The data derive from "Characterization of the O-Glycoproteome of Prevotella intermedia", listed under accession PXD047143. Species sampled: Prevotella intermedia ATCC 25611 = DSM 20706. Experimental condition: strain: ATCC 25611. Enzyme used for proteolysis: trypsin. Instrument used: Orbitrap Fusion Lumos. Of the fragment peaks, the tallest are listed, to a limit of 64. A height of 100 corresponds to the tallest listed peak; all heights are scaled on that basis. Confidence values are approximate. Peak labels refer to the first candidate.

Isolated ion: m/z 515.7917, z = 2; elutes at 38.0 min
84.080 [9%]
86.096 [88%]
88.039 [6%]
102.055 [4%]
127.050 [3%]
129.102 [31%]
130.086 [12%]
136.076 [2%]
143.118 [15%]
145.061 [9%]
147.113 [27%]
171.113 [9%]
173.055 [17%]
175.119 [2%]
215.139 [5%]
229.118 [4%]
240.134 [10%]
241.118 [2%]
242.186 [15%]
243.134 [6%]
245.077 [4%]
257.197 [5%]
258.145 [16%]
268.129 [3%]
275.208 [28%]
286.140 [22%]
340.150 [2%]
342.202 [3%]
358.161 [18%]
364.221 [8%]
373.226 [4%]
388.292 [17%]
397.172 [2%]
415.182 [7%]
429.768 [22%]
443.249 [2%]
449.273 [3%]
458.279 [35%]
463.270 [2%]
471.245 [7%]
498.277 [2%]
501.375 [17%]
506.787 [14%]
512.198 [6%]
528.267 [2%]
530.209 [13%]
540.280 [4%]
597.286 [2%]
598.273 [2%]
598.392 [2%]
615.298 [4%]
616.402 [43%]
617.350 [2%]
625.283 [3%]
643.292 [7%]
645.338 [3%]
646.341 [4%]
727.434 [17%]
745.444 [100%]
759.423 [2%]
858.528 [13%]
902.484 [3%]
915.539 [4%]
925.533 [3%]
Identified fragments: y1 147.113, y2 275.208, y3 388.292, y4 501.375, y5 616.402, y6 745.444, y6^2 373.226, y7 858.528, y7^2 429.768, y8^2 458.279, b2 173.055, b3 286.140, b4 415.182, b5 530.209, b6 643.292, y1-18 129.102, y1-17 130.086, y2-18 257.197, y5-18 598.392, y6-18 727.434, y6-18^2 364.221, y8-18^2 449.273, b3-18 268.129, b4-18 397.172, b5-18 512.198, b6-18 625.283, a1 88.039, a2 145.061, a3 258.145, a6 615.298, parent-18^2 506.787, internal GL-28 143.118, internal GL 171.113, internal LE-28 215.139, internal DI 229.118, internal LK 242.186, internal LE 243.134, internal ED 245.077, internal LED-18 340.150, internal DIL 342.202, internal LED 358.161, internal LEDI 471.245, immonium K-17 84.080, immonium L/I 86.096, immonium E 102.055
Best candidate: DGLEDILKK, secure, 99%
Formula: C45H79N11O16 | Theoretical neutral mass: 1029.5706 Da | Error: -1.7 ppm | Matched intensity: 93% | Bond coverage: 8 of 8 | Neutral mass: 1029.569 Da